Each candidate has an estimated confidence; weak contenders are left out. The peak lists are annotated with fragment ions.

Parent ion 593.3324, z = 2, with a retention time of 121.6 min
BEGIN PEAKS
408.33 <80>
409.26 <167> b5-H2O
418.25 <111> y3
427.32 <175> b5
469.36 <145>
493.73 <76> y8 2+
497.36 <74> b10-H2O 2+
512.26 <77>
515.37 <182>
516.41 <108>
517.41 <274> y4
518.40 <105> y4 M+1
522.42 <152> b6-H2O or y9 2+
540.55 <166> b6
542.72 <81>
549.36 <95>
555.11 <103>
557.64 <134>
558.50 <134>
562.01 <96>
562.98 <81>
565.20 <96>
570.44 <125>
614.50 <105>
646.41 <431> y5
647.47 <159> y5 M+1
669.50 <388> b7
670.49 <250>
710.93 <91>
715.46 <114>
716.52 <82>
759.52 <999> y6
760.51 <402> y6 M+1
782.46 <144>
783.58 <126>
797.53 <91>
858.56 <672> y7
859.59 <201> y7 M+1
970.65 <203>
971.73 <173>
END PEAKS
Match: AAGKVLEVNER (near certain, 99%)
Mods: none | Chemical formula: C50H88N16O17 | Calculated mass: 1184.6513 Da | Precursor mass error: -0.9 ppm | Cleavages seen: 6 of 10 | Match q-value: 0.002 | Neutral mass: 1184.650 Da | Peptide ends: one end was not made by the enzyme | Residues whose order the peaks leave open: A1-G3, N9-R11

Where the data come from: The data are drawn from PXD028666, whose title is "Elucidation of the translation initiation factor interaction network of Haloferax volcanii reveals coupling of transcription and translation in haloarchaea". Sample: Haloferax volcanii. Sample details: material: cytoplasmic extract, nickel affinity eluate; extract: His6-tag co-affinity isolation, tryptic digest. Peptides were generated by digestion with trypsin. These are CID spectra acquired on LTQ Orbitrap Velos. Low-resolution MS/MS; allow 0.5 m/z on fragment masses.